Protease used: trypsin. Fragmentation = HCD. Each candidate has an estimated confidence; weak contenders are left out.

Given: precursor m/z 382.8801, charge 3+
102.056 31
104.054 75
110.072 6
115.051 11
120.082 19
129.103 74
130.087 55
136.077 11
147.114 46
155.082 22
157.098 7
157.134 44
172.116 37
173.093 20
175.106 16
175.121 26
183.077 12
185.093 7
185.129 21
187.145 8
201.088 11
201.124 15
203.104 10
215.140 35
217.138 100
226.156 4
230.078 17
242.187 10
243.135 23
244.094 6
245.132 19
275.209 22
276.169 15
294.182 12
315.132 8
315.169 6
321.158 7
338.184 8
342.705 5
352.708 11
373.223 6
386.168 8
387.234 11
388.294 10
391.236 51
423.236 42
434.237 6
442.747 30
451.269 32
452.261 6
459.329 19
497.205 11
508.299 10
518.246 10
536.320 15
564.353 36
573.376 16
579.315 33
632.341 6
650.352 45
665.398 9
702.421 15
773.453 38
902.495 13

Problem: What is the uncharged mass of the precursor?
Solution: The expression (m/z − 1.00728) × 3 evaluates to 1145.618 Da.

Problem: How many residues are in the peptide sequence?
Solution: 10 amino acid residues.

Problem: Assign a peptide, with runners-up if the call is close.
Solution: MLEAENALKK - 99%

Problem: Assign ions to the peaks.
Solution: 147.114 [y1], 275.209 [y2], 388.294 [y3], 459.329 [y4], 573.376 [y5], 702.421 [y6], 773.453 [y7], 387.234 [y7++], 902.495 [y8], 508.299 [y9++], 245.132 [b2], 129.103 [y1-H2O], 130.087 [y1-NH3], 342.705 [y6-H2O++], 442.747 [y8-H2O++], 217.138 [a2], 315.132 [internal-AEN], 386.168 [internal-AENA], 102.056 [Imm-E], 104.054 [Imm-M]

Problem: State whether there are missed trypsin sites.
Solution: 1, C-terminal to K9.